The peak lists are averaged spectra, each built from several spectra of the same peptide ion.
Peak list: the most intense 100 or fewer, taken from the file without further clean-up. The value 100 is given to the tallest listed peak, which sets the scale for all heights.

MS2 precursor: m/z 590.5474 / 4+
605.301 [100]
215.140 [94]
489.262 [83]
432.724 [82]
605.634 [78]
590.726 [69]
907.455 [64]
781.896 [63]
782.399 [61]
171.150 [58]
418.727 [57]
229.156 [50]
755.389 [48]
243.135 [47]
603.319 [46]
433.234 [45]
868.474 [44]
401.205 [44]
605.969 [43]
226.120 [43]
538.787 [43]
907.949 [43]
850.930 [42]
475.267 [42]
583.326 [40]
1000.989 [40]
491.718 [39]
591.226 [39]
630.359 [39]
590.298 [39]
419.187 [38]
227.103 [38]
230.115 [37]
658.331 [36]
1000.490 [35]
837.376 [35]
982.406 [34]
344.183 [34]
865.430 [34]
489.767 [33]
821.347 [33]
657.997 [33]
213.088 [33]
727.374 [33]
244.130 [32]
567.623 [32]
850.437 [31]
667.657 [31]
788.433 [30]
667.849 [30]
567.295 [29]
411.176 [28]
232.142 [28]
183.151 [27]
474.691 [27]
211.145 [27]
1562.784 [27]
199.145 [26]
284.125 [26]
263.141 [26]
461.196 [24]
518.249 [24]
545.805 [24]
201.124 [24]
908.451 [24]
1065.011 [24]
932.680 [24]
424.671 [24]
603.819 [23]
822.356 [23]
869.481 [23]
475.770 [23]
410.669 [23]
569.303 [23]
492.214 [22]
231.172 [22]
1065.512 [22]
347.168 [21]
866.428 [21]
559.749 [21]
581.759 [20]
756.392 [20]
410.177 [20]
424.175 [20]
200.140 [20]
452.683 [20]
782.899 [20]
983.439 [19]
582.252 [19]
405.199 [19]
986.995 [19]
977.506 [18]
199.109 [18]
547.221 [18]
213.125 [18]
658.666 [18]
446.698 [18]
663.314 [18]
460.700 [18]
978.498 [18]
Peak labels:
mz,ion
231.172,y2 +VL
243.135,b2 +LE
727.374,b6
432.724,b7++ +H
977.506,b8 +L
489.262,b8++
545.805,b9++ +L
603.319,b10++ +D
667.849,b11++ +E
1562.784,b13 +LD
781.896,b13++
850.437,b14++ +H
567.295,b14+++
907.455,b15++ +N
605.301,b15+++
1000.490,b16++ +W
1065.011,b17++ +E
215.140,a2
433.234,b7++ isotope
489.767,b8++ isotope
567.623,b14+++ isotope
603.819,b10++ isotope
605.634,b15+++ isotope
605.969,b15+++ 2nd isotope
782.399,b13++ isotope
782.899,b13++ 2nd isotope
850.930,b14++ isotope
907.949,b15++ isotope
908.451,b15++ 2nd isotope
978.498,b8 isotope
1000.989,b16++ isotope
1065.512,b17++ isotope
Best candidate: LEVNRDHLLDELDHNWEVL
Probability: 99%
Calculated mass: 2358.1604 Da
Source protein: Adenylosuccinate lyase (purB, P0AB89)
Position in protein: 367-385
Protein's organism: Escherichia coli

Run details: The sample was sourced from Escherichia coli. The fragmentation method was HCD.